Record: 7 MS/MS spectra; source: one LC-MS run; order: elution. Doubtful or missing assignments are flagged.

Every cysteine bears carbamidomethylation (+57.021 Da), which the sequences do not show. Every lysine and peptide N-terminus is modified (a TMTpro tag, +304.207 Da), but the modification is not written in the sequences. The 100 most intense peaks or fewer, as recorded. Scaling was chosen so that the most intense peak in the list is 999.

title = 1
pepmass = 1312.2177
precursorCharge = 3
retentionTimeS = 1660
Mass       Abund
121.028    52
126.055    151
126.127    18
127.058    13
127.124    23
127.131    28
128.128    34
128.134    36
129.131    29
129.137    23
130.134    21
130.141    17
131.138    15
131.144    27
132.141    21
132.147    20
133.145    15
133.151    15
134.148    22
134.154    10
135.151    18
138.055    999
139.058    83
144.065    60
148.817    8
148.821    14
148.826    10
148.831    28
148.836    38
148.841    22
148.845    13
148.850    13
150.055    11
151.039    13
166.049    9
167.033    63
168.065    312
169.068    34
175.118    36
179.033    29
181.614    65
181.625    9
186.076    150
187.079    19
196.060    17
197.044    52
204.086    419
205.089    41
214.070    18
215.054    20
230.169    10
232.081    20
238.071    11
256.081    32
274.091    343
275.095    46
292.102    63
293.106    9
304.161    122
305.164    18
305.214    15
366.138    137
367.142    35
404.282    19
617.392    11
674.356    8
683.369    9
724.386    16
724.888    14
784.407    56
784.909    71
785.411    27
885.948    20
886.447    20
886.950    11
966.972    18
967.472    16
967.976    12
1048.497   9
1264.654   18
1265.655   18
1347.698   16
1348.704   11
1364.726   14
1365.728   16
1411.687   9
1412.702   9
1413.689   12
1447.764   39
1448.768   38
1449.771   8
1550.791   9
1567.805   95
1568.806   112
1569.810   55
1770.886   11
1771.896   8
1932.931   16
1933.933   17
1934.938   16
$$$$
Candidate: VN[Glycan:HexNAc5Hex6NeuAc2]VTVEDER
Confidence in the match: 90%
PTMs: an N-glycan of composition HexNAc5Hex6NeuAc2 on N2
Precursor mass error: -0.0 ppm
Matched intensity: 80%
Protein: Tissue factor (F3, P13726)
Protein positions: 155-163
Organism: Homo sapiens
Peak labels:
mz,ion
126.127,tag reporter
127.124,tag reporter
127.131,tag reporter
128.128,tag reporter
128.134,tag reporter
129.131,tag reporter
129.137,tag reporter
130.134,tag reporter
130.141,tag reporter
131.138,tag reporter
131.144,tag reporter
132.141,tag reporter
132.147,tag reporter
133.145,tag reporter
133.151,tag reporter
134.148,tag reporter
134.154,tag reporter
135.151,tag reporter
138.055,ox HexNAc fragment
139.058,ox HexNAc fragment isotope
144.065,ox HexNAc fragment
168.065,ox HexNAc-2H2O
169.068,ox HexNAc-2H2O isotope
175.118,y1
186.076,ox HexNAc-H2O
187.079,ox HexNAc-H2O isotope
204.086,ox HexNAc
205.089,ox HexNAc isotope
274.091,ox NeuAc-H2O
275.095,ox NeuAc-H2O isotope
292.102,ox NeuAc
293.106,ox NeuAc isotope
304.161,y2
305.164,y2 isotope
305.214,tag ion
366.138,ox HexHexNAc
367.142,ox HexHexNAc isotope
404.282,b1
617.392,b3
784.407,Y1²⁺
784.909,Y1²⁺ isotope
785.411,Y1²⁺ 2nd isotope
885.948,Y2²⁺
886.447,Y2²⁺ isotope
886.950,Y2²⁺ 2nd isotope
966.972,Y3²⁺
967.472,Y3²⁺ isotope
967.976,Y3²⁺ 2nd isotope
1364.726,Y0
1365.728,Y0 isotope
1567.805,Y1
1568.806,Y1 isotope
1569.810,Y1 2nd isotope
1770.886,Y2
1771.896,Y2 isotope
1932.931,Y3
1933.933,Y3 isotope
1934.938,Y3 2nd isotope

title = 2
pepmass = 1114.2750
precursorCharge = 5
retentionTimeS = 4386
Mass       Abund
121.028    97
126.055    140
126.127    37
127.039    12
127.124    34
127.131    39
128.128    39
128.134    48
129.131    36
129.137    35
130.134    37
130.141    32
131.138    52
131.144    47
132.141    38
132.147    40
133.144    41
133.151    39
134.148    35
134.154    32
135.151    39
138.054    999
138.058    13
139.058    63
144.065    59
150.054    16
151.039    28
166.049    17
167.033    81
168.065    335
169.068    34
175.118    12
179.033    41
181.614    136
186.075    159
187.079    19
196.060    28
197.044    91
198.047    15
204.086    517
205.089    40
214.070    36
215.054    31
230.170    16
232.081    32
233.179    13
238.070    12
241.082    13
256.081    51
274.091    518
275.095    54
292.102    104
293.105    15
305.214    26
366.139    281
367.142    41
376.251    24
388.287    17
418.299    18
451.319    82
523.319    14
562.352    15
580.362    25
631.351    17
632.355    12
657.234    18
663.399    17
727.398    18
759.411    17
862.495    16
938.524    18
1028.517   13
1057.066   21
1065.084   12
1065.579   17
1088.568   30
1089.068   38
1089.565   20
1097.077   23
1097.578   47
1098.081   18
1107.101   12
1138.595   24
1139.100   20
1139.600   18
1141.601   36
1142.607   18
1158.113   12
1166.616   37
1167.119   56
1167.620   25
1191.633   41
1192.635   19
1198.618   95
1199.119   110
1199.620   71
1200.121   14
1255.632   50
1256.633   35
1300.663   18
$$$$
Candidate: AFNSTLPTMAQM[Oxidation]EK with an N-glycan of about 3373 Da, composition not settled, taking the precursor as the M+1 isotope peak
Confidence in the match: 90%
Peak labels:
mz,ion
126.127,tag reporter
127.124,tag reporter
127.131,tag reporter
128.128,tag reporter
128.134,tag reporter
129.131,tag reporter
129.137,tag reporter
130.134,tag reporter
130.141,tag reporter
131.138,tag reporter
131.144,tag reporter
132.141,tag reporter
132.147,tag reporter
133.144,tag reporter
133.151,tag reporter
134.148,tag reporter
134.154,tag reporter
135.151,tag reporter
138.054,ox HexNAc fragment
139.058,ox HexNAc fragment isotope
144.065,ox HexNAc fragment
168.065,ox HexNAc-2H2O
169.068,ox HexNAc-2H2O isotope
186.075,ox HexNAc-H2O
187.079,ox HexNAc-H2O isotope
204.086,ox HexNAc
205.089,ox HexNAc isotope
274.091,ox NeuAc-H2O
275.095,ox NeuAc-H2O isotope
292.102,ox NeuAc
293.105,ox NeuAc isotope
305.214,tag ion
366.139,ox HexHexNAc
367.142,ox HexHexNAc isotope
376.251,b1
451.319,y1
523.319,b2
562.352,y2-H2O
580.362,y2
657.234,ox HexHexNAcNeuAc
663.399,y3-CH4SO
727.398,y3
862.495,y5-CH4SO
938.524,b6
1097.077,Y0²⁺
1097.578,Y0²⁺ isotope
1098.081,Y0²⁺ 2nd isotope
1191.633,y8-CH4SO
1192.635,y8-CH4SO isotope
1198.618,Y1²⁺
1199.119,Y1²⁺ isotope
1199.620,Y1²⁺ 2nd isotope
1200.121,Y1²⁺ 3rd isotope
1255.632,y8
1256.633,y8 isotope

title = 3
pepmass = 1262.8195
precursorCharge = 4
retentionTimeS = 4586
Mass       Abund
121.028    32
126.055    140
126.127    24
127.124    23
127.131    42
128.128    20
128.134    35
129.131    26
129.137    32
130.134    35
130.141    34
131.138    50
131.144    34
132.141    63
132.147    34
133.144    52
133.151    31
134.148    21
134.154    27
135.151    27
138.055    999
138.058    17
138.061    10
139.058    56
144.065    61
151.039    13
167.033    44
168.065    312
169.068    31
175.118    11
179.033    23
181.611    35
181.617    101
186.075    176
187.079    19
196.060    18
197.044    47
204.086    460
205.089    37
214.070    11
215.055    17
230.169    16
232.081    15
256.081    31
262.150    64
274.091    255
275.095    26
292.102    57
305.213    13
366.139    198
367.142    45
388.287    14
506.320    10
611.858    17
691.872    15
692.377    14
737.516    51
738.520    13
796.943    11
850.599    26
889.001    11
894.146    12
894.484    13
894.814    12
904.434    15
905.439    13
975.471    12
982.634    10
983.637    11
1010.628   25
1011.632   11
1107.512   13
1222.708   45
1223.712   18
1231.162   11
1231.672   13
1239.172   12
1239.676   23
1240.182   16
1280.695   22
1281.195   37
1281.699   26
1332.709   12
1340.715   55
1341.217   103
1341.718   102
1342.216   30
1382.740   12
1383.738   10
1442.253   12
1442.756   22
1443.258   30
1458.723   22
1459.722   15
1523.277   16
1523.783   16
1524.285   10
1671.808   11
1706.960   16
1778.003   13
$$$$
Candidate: KLCPDCPLLAPLN[Glycan:HexNAc5Hex6NeuAc2]DSR selected as M+1
Confidence in the match: 90%
PTMs: an N-glycan of composition HexNAc5Hex6NeuAc2 on N13
Matched intensity: 83%
Protein: Alpha-2-HS-glycoprotein (AHSG, P12763)
Protein positions: 144-159
Organism: Bos taurus
Peak labels:
mz,ion
126.127,tag reporter
127.124,tag reporter
127.131,tag reporter
128.128,tag reporter
128.134,tag reporter
129.131,tag reporter
129.137,tag reporter
130.134,tag reporter
130.141,tag reporter
131.138,tag reporter
131.144,tag reporter
132.141,tag reporter
132.147,tag reporter
133.144,tag reporter
133.151,tag reporter
134.148,tag reporter
134.154,tag reporter
135.151,tag reporter
138.055,ox HexNAc fragment
139.058,ox HexNAc fragment isotope
144.065,ox HexNAc fragment
168.065,ox HexNAc-2H2O
169.068,ox HexNAc-2H2O isotope
175.118,y1
186.075,ox HexNAc-H2O
187.079,ox HexNAc-H2O isotope
204.086,ox HexNAc
205.089,ox HexNAc isotope
262.150,y2
274.091,ox NeuAc-H2O
275.095,ox NeuAc-H2O isotope
292.102,ox NeuAc
305.213,tag ion
366.139,ox HexHexNAc
367.142,ox HexHexNAc isotope
611.858,b5²⁺
691.872,b6²⁺
692.377,b6²⁺ isotope
737.516,b1
738.520,b1 isotope
796.943,b8²⁺
850.599,b2
889.001,b10²⁺
894.146,Y1³⁺
894.484,Y1³⁺ isotope
894.814,Y1³⁺ 2nd isotope
982.634,a3
983.637,a3 isotope
1010.628,b3
1011.632,b3 isotope
1222.708,b5
1223.712,b5 isotope
1239.172,Y0²⁺
1239.676,Y0²⁺ isotope
1240.182,Y0²⁺ 2nd isotope
1340.715,Y1²⁺
1341.217,Y1²⁺ isotope
1341.718,Y1²⁺ 2nd isotope
1342.216,Y1²⁺ 3rd isotope
1382.740,b6
1383.738,b6 isotope
1442.253,Y2²⁺
1442.756,Y2²⁺ isotope
1443.258,Y2²⁺ 2nd isotope
1523.277,Y3²⁺
1523.783,Y3²⁺ isotope
1524.285,Y3²⁺ 2nd isotope

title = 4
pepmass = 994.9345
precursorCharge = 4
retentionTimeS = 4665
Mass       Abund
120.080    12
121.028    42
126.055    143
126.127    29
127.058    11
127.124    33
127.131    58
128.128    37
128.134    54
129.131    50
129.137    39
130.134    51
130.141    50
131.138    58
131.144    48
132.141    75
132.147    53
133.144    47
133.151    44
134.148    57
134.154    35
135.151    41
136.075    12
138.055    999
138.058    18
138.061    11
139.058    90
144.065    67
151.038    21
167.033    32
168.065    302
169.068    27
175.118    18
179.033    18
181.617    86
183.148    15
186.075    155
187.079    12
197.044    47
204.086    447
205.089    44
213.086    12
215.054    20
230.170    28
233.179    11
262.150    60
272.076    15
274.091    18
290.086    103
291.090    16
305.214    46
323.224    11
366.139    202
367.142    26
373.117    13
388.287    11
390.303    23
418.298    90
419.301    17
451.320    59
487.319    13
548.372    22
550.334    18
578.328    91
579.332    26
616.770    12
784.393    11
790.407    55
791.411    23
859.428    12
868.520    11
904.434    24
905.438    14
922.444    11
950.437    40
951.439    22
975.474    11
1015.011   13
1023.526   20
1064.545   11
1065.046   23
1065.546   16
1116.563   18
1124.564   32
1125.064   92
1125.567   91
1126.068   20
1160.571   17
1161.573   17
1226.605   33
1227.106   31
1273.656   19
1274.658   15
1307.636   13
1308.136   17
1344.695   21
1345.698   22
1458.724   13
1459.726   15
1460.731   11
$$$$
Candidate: none found

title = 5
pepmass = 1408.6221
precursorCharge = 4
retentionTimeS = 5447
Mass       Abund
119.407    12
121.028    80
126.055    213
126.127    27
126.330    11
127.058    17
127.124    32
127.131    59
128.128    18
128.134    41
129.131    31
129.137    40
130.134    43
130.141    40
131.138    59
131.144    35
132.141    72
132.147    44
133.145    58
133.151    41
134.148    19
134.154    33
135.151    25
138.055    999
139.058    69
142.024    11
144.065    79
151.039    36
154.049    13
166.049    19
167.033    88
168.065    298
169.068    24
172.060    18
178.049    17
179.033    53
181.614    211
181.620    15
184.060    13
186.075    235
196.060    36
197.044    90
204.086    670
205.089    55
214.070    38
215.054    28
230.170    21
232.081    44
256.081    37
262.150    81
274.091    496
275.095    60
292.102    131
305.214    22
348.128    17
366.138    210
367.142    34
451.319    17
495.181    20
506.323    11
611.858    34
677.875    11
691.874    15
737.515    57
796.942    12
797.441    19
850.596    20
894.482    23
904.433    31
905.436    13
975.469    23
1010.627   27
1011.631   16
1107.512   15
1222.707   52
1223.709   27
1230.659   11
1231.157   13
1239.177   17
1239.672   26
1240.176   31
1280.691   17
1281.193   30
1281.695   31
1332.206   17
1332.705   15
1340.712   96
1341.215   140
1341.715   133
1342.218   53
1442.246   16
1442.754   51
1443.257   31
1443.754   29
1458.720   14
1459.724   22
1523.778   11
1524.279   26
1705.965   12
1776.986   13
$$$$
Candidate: KLCPDCPLLAPLN[Glycan:HexNAc5Hex6NeuAc4]DSR selected as M+2
Confidence in the match: 90%
PTMs: an N-glycan of composition HexNAc5Hex6NeuAc4 on N13
Matched intensity: 77%
Protein: Alpha-2-HS-glycoprotein (AHSG, P12763)
Protein positions: 144-159
Organism: Bos taurus
Peak labels:
mz,ion
126.127,tag reporter
127.124,tag reporter
127.131,tag reporter
128.128,tag reporter
128.134,tag reporter
129.131,tag reporter
129.137,tag reporter
130.134,tag reporter
130.141,tag reporter
131.138,tag reporter
131.144,tag reporter
132.141,tag reporter
132.147,tag reporter
133.145,tag reporter
133.151,tag reporter
134.148,tag reporter
134.154,tag reporter
135.151,tag reporter
138.055,ox HexNAc fragment
139.058,ox HexNAc fragment isotope
144.065,ox HexNAc fragment
168.065,ox HexNAc-2H2O
169.068,ox HexNAc-2H2O isotope
186.075,ox HexNAc-H2O
204.086,ox HexNAc
205.089,ox HexNAc isotope
262.150,y2
274.091,ox NeuAc-H2O
275.095,ox NeuAc-H2O isotope
292.102,ox NeuAc
305.214,tag ion
366.138,ox HexHexNAc
367.142,ox HexHexNAc isotope
611.858,b5²⁺
691.874,b6²⁺
737.515,b1
796.942,b8²⁺
797.441,b8²⁺ isotope
850.596,b2
1010.627,b3
1011.631,b3 isotope
1222.707,b5
1223.709,b5 isotope
1239.177,Y0²⁺
1239.672,Y0²⁺ isotope
1240.176,Y0²⁺ 2nd isotope
1340.712,Y1²⁺
1341.215,Y1²⁺ isotope
1341.715,Y1²⁺ 2nd isotope
1342.218,Y1²⁺ 3rd isotope
1442.246,Y2²⁺
1442.754,Y2²⁺ isotope
1443.257,Y2²⁺ 2nd isotope
1443.754,Y2²⁺ 3rd isotope
1705.965,b9
1776.986,b10

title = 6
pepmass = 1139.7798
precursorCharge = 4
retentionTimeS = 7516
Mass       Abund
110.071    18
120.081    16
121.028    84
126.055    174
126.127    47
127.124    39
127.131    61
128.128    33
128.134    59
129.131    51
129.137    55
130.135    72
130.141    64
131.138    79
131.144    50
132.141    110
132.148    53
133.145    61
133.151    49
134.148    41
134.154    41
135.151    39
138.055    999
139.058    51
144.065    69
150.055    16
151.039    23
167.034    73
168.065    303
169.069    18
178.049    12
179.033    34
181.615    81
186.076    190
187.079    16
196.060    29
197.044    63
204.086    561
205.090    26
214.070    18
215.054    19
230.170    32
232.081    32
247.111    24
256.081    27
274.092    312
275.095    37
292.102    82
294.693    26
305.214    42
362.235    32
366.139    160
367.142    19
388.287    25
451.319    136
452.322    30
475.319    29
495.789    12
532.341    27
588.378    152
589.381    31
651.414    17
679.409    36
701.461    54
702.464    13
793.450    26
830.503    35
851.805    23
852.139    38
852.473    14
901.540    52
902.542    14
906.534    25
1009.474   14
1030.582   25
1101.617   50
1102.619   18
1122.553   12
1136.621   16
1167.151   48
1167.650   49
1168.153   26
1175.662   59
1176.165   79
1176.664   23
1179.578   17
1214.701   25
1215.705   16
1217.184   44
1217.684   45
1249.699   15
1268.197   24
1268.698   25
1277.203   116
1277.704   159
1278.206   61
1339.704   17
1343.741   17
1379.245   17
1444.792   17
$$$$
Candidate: GLGFN[Glycan:HexNAc4Hex5NeuAc2]LTELAEAEIHK selected as M+1
Confidence in the match: 90%
PTMs: an N-glycan of composition HexNAc4Hex5NeuAc2 on N5
Matched intensity: 83%
Protein: Alpha-1-antiproteinase (SERPINA1, P34955)
Protein positions: 101-116
Organism: Bos taurus
Peak labels:
mz,ion
110.071,immonium H
120.081,immonium F
126.127,tag reporter
127.124,tag reporter
127.131,tag reporter
128.128,tag reporter
128.134,tag reporter
129.131,tag reporter
129.137,tag reporter
130.135,tag reporter
130.141,tag reporter
131.138,tag reporter
131.144,tag reporter
132.141,tag reporter
132.148,tag reporter
133.145,tag reporter
133.151,tag reporter
134.148,tag reporter
134.154,tag reporter
135.151,tag reporter
138.055,ox HexNAc fragment
139.058,ox HexNAc fragment isotope
144.065,ox HexNAc fragment
168.065,ox HexNAc-2H2O
169.069,ox HexNAc-2H2O isotope
186.076,ox HexNAc-H2O
187.079,ox HexNAc-H2O isotope
204.086,ox HexNAc
205.090,ox HexNAc isotope
274.092,ox NeuAc-H2O
275.095,ox NeuAc-H2O isotope
292.102,ox NeuAc
294.693,y2²⁺
305.214,tag ion
362.235,b1
366.139,ox HexHexNAc
367.142,ox HexHexNAc isotope
451.319,y1
452.322,y1 isotope
475.319,b2
532.341,b3
588.378,y2
589.381,y2 isotope
651.414,a4
679.409,b4
701.461,y3
702.464,y3 isotope
793.450,b5
830.503,y4
851.805,Y1³⁺
852.139,Y1³⁺ isotope
852.473,Y1³⁺ 2nd isotope
901.540,y5
902.542,y5 isotope
906.534,b6
1030.582,y6
1101.617,y7
1102.619,y7 isotope
1136.621,b8
1175.662,Y0²⁺
1176.165,Y0²⁺ isotope
1176.664,Y0²⁺ 2nd isotope
1214.701,y8
1215.705,y8 isotope
1249.699,b9
1277.203,Y1²⁺
1277.704,Y1²⁺ isotope
1278.206,Y1²⁺ 2nd isotope
1343.741,y9
1444.792,y10

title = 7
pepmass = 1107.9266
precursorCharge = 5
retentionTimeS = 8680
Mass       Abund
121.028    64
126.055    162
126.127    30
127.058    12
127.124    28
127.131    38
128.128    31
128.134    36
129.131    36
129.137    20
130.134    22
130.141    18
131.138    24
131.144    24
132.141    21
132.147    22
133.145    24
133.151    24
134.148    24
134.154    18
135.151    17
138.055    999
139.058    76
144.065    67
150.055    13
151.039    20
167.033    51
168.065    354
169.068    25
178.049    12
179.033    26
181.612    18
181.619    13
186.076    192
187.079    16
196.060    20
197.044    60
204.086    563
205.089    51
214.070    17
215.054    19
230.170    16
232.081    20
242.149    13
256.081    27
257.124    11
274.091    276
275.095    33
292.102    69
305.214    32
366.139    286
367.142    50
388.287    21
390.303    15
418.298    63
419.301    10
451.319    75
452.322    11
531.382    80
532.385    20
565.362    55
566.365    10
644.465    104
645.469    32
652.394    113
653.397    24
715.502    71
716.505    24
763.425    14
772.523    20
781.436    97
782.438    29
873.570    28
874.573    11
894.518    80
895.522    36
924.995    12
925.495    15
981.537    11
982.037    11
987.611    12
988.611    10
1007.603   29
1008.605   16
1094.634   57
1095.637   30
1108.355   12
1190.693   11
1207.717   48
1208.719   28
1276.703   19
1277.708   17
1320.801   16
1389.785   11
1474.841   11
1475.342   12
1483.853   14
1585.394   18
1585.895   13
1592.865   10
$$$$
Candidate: no peptide assigned

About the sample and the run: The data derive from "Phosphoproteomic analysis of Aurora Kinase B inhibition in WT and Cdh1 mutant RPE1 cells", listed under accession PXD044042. This sample is of Homo sapiens origin. Urea lysis, reduction/alkylation, LysC/trypsin digestion, TMT16 labelling, pooling, Fe-NTA phosphopeptide enrichment, StageTip desalting; hrMS2 on Orbitrap Eclipse (flow-through fractionated by basic reverse phase for RTS-SPS-MS3). The sample: strain: RPE1; material: cells; tmt mix: wild type and Cdh1 mutant, barasertib and untreated. Proteolysis: trypsin. Instrument = Orbitrap Eclipse; fragmentation = HCD.